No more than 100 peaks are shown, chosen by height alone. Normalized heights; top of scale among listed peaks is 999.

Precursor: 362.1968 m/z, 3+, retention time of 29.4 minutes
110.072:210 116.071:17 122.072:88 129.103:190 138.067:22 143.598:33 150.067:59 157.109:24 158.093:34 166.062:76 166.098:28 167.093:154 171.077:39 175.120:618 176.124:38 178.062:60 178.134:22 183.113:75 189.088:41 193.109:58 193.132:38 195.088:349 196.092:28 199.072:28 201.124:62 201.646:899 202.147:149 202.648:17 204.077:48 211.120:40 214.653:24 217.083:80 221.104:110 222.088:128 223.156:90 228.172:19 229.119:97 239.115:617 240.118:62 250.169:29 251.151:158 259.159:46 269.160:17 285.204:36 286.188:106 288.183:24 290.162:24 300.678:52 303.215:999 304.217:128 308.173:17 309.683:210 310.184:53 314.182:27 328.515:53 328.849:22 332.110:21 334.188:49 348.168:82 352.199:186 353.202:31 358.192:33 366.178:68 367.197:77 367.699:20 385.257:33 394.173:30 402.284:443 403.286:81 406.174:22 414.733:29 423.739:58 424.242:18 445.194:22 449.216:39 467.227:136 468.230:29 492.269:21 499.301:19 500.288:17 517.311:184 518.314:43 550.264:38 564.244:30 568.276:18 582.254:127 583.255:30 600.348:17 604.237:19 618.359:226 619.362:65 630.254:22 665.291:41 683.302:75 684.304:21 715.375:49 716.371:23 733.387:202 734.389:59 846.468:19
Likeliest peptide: THLDTDVKR
Conf.: almost certain
Other possibilities: n/a
Mods: none
Formula: C45H77N15O16
Intensity explained: 79%
Protein: Chaperone Ric-8A (RIC8A, Q9NPQ8)
Position in protein: 382-390
Organism: Homo sapiens
Neutral mass: 1083.569 Da
Stretches of unproven order: none
Ion assignments:
110.072 Imm-H
143.598 y2-NH3++
157.109 y1-H2O
158.093 y1-NH3
175.120 y1
176.124 y1 M+1
189.088 int DT-CO
193.132 y3-NH3++
199.072 int DT-H2O
201.124 int LD-CO
201.646 y3++
202.147 y3++ M+1
202.648 y3++ M+2
211.120 a2
217.083 int DT
221.104 b2-H2O
223.156 int HL-CO
228.172 int VK
229.119 int LD
239.115 b2
240.118 b2 M+1
251.151 int HL
259.159 y4++
285.204 y2-H2O
286.188 y2-NH3
300.678 y5-H2O++
303.215 y2
304.217 y2 M+1
309.683 y5++
310.184 y5++ M+1
328.515 y8+++
328.849 y8+++ M+1
332.110 int DTD
334.188 b3-H2O
352.199 b3
353.202 b3 M+1
358.192 y6-H2O++
366.178 int HLD
367.197 y6++
367.699 y6++ M+1
385.257 y3-NH3
402.284 y3
403.286 y3 M+1
414.733 y7-H2O++
423.739 y7++
424.242 y7++ M+1
445.194 int LDTD
449.216 b4-H2O
467.227 b4
468.230 b4 M+1
492.269 y8++
499.301 y4-H2O
500.288 y4-NH3
517.311 y4
518.314 y4 M+1
550.264 b5-H2O
568.276 b5
600.348 y5-H2O
618.359 y5
619.362 y5 M+1
665.291 b6-H2O
683.302 b6
684.304 b6 M+1
715.375 y6-H2O
733.387 y6
734.389 y6 M+1
846.468 y7

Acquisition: Species: Homo sapiens. The fragmentation method was HCD.